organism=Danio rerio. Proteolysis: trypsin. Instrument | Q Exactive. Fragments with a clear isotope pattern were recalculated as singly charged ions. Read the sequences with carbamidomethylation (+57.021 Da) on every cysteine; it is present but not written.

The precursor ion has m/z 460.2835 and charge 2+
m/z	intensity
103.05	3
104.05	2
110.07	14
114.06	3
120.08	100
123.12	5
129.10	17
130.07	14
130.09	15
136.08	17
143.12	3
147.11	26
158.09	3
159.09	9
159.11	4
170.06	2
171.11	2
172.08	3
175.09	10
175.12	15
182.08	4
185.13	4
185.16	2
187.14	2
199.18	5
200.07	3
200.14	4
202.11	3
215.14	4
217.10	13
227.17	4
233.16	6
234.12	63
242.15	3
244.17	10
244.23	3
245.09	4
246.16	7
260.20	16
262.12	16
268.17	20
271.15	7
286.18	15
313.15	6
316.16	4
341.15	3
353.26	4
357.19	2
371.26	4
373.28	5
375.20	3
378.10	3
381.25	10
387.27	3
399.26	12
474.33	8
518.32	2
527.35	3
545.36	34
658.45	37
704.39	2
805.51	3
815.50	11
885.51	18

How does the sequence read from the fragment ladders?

The neutral mass calculated from the precursor m/z 460.2835 and charge 2+ is 918.552 Da.

The y series goes from the C-terminus, and its starting value is water plus a proton (19.018):
y1 147.11: +128.09 = K
y2 260.20: +113.09 = L/I
y3 373.28: +113.08 = L/I
y4 474.33: +101.05 = T
y5 545.36: +71.03 = A
y6 658.45: +113.09 = L/I
y7 805.51: +147.06 = F
What remains between the final y ion and the whole peptide (MH+)? 114.05 = N

In the b series, reading runs from the N-terminus and begins at a proton (1.007):
b2 262.12: +261.11 = a gap (could be F + N, in either order)
b3 375.20: +113.08 = L/I

matched_peptide = NFLATLIK; calculated_mass = 918.554 Da. Note that the steps do not separate L from I.

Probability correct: 99%
Explained peaks: 120.08 is imm F, 129.10 is y1-H2O+, 130.09 is y1-NH3+, 147.11 is y1+, 185.13 is internal LA, 187.14 is internal TL-CO, 199.18 is internal LI-CO, 215.14 is internal TL, 227.17 is internal LI, 234.12 is a2+, 245.09 is b2-NH3+, 260.20 is y2+, 262.12 is b2+, 268.17 is internal LAT-H2O, 286.18 is internal LAT, 357.19 is b3-H2O+, 373.28 is y3+, 375.20 is b3+, 399.26 is internal LATL, 474.33 is y4+, 527.35 is y5-H2O+, 545.36 is y5+, 658.45 is y6+, 805.51 is y7+